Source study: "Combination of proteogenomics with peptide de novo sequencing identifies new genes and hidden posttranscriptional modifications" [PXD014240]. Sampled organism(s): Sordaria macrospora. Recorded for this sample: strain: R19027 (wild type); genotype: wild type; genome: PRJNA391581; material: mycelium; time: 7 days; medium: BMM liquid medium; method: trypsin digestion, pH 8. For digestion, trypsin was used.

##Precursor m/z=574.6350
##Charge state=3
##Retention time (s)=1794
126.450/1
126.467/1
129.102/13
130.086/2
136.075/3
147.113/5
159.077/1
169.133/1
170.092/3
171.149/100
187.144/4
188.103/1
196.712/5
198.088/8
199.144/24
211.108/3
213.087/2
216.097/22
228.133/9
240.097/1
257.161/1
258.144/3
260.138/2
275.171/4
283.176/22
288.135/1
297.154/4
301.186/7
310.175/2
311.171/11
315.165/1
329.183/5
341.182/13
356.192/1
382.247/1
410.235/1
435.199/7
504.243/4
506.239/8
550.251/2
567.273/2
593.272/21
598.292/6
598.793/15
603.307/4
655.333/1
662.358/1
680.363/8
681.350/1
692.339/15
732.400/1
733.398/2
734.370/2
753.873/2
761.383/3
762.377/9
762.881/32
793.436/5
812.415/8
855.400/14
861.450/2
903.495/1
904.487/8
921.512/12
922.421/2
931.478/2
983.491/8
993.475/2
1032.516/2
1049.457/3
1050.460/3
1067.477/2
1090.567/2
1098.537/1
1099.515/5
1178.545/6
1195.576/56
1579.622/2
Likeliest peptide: VVGGTIPDKYVSAC[Carbamidomethyl]QK
Confidence: secure, 99%
Bonds covered: 10 of 15 | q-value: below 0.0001 | Protein: Elongation factor G, mitochondrial (MEF1, A0A8S9A0X7) | Location: 627-642 | Precursor neutral mass: 1720.883 Da | Residues the ladder does not order: G3-I6, P7-D8
What each peak is: a2 171.15 | y10 1195.58 | b2 199.14 | GGT internal 216.10 | y5 593.27 | y6 692.34 | y7 855.40 | PDK internal 341.18 | y1-18 129.10 | y14^2+ 762.38 | GGT-18 internal 198.09 | y8 983.49 | y4 506.24 | y3 435.20 | y10-17 1178.55 | y10^2+ 598.29 | y1 147.11 | GGTI internal 329.18 | y2 275.17 | PDKY internal 504.24 | y2-17 258.14 | imm Y 136.08 | y14-17^2+ 753.87 | p^2+ 861.45 | y1-17 130.09 | PD internal 213.09 | y2-18 257.16 | VGGT internal 315.17 | y5-18^2+ 288.14 | GT internal 159.08